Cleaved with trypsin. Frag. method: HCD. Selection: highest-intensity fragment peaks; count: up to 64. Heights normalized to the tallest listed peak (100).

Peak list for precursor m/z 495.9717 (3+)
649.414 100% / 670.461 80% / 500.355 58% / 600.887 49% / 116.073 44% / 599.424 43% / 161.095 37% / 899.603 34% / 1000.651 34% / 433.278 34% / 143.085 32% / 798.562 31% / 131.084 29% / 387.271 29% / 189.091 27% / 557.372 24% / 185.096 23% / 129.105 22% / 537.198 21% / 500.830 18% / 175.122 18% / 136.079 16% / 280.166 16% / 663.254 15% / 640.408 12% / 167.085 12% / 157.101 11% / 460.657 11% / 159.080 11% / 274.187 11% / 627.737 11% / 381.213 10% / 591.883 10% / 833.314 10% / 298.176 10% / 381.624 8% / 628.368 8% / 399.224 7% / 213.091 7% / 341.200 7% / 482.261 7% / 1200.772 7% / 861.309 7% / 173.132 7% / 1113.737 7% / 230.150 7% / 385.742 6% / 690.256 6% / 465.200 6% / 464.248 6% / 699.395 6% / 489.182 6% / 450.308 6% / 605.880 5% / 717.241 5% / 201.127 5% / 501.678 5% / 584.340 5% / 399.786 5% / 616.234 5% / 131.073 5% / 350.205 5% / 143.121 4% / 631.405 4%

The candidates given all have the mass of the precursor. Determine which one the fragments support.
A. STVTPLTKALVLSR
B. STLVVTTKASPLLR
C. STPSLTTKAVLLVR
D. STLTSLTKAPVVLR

C = STPSLTTKAVLLVR.

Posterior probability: 99%
Fragment annotation:
230.150	internal TK
274.187	y2
280.166	internal PSL-18
298.176	internal PSL
387.271	y3
399.224	internal TPSL
399.786	y7^2+
433.278	y12^3+
450.308	y8^2+
500.355	y4
500.830	y9^2+
557.372	y10^2+
591.883	y11-18^2+
599.424	y5
600.887	y11^2+
628.368	internal PSLTTK
640.408	y12-18^2+
649.414	y12^2+
670.461	y6
798.562	y7
899.603	y8
1000.651	y9
1113.737	y10
1200.772	y11